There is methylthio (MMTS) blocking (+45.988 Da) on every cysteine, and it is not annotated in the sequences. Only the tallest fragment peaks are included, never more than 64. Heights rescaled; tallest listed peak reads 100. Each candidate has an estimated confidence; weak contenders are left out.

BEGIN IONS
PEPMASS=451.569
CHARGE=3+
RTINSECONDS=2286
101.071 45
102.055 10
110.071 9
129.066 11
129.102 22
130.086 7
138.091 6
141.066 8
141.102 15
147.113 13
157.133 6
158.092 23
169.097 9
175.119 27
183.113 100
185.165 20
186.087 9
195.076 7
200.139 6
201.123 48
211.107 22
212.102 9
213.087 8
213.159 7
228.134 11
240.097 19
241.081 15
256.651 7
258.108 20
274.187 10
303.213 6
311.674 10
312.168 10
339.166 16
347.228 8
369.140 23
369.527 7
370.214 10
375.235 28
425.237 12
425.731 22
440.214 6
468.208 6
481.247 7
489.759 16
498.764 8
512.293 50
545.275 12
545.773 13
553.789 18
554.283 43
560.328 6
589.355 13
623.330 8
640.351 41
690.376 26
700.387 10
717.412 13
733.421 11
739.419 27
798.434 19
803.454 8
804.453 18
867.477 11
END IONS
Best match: EVQEQVQHTVR
Confidence: very strong
Calculated mass: 1351.6844 Da
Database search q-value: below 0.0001
Protein match: Vacuolar transporter chaperone complex subunit 4 (VTC4, P47075)
Position in protein: 76-86
Organism: Saccharomyces cerevisiae
Residues whose order the peaks leave open: E1-Q3
Peak identities:
y1: 175.119
y2: 274.187
y3: 375.235
y4: 512.293
y4^2: 256.651
y5: 640.351
y6: 739.419
y6^2: 370.214
y7: 867.477
y8^2: 498.764
y1-17: 158.092
y5-17: 623.330
y5-18^2: 311.674
y5-17^2: 312.168
y7-18^2: 425.237
y7-17^2: 425.731
y8-18^2: 489.759
y9-18^2: 553.789
y9-17^2: 554.283
b2-18: 211.107
b3-18: 339.166
b4-18: 468.208
a1: 102.055
a2: 201.123
internal VQ-28: 200.139
internal VQ: 228.134
internal QE-18: 240.097
internal QE: 258.108
Imm-Q: 101.071
Imm-H: 110.071

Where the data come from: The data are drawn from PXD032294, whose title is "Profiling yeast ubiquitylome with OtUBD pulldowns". Source species: Saccharomyces cerevisiae. Recorded for this sample: material: whole cell lysate, affinity pulldown eluate; medium: YPD; time: mid-exponential phase. Peptides were produced with trypsin as the protease. MS instrument: Q Exactive.